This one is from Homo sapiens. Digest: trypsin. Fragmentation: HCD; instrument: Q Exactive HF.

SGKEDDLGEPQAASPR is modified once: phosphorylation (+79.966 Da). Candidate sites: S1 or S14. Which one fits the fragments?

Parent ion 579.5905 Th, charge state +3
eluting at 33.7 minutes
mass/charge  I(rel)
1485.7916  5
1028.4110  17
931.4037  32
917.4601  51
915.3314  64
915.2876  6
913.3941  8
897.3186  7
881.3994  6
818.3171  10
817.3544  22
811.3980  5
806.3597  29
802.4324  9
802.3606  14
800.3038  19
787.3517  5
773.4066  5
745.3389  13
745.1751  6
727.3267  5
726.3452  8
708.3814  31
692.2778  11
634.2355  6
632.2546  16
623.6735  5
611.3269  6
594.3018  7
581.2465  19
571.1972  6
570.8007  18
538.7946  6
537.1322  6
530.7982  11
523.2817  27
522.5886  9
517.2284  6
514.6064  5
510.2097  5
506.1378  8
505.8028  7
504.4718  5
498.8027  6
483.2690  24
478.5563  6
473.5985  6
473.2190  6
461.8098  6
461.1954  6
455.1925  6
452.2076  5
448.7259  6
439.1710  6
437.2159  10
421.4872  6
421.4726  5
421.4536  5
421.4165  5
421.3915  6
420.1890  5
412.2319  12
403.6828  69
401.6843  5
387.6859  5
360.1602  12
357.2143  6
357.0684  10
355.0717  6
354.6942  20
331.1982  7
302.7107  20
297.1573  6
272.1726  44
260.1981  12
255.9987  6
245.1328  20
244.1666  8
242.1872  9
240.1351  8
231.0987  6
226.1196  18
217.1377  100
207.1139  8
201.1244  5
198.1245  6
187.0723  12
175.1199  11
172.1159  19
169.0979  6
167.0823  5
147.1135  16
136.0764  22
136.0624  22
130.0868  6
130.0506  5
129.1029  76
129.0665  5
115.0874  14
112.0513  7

What is seen for y7++ at 403.6828, y7 at 806.3597 and b9 at 931.4037 fits S14 and does not fit S1. With the modification at S14, the peptide reads SGKEDDLGEPQAAS[+79.9663]PR.

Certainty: 99%
Ion assignments:
- 175.12: y1
- 272.17: y2
- 297.16: int PQA
- 354.69: y7-H3PO4++
- 401.68: b8++
- 403.68: y7++
- 412.23: y4-H3PO4
- 439.17: y3
- 483.27: y5-H3PO4
- 510.21: y4
- 517.23: b5
- 581.25: y5
- 611.33: y6-H3PO4
- 632.25: b6
- 692.28: y6-NH3
- 708.38: y7-H3PO4
- 727.33: b7-H2O
- 745.34: b7
- 802.36: b8
- 806.36: y7
- 913.39: b9-H2O
- 931.40: b9